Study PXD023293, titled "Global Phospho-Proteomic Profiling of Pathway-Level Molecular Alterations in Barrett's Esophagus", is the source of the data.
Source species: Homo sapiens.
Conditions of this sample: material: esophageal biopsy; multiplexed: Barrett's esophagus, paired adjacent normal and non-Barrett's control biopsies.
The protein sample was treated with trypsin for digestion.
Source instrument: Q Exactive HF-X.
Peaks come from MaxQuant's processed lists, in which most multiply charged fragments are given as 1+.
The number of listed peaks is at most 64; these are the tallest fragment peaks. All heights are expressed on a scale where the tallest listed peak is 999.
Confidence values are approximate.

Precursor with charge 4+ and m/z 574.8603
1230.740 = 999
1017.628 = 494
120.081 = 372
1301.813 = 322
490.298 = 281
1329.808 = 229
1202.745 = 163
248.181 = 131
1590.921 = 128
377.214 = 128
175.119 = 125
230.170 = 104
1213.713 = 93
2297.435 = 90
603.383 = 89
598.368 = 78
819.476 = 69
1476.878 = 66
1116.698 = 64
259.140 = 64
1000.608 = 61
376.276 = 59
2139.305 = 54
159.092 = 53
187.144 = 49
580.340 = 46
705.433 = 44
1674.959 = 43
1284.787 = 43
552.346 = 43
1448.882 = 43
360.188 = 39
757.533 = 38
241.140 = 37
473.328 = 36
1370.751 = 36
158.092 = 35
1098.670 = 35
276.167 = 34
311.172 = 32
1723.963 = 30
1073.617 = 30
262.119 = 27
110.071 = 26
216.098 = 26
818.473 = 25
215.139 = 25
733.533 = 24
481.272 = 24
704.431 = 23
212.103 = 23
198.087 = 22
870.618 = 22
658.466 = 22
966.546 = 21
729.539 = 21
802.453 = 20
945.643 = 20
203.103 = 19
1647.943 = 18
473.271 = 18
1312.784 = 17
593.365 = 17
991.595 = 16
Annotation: {"120.081": "Imm-F", "230.170": "whole tag", "376.276": "y(1)+", "658.466": "b(2)+", "729.539": "a(3)+", "733.533": "y(2)+", "757.533": "b(3)+", "870.618": "b(4)+", "1448.882": "b(9)+"}
Putative peptide: [TMT6plex]-K[TMT6plex]AVIFC[Carbamidomethyl]LSADK[TMT6plex]K[TMT6plex]
Estimated confidence: probable, 90%
Modified residues: a TMT 6/10/11-plex tag on the N-terminus, a TMT 6/10/11-plex tag on K1, carbamidomethylation on C6, a TMT 6/10/11-plex tag on K11 and a TMT 6/10/11-plex tag on K12
Precursor mass error: -1.7 ppm
Share of listed intensity explained: 13%
Cleavages seen: 6 of 11
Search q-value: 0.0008
Protein's organism: Homo sapiens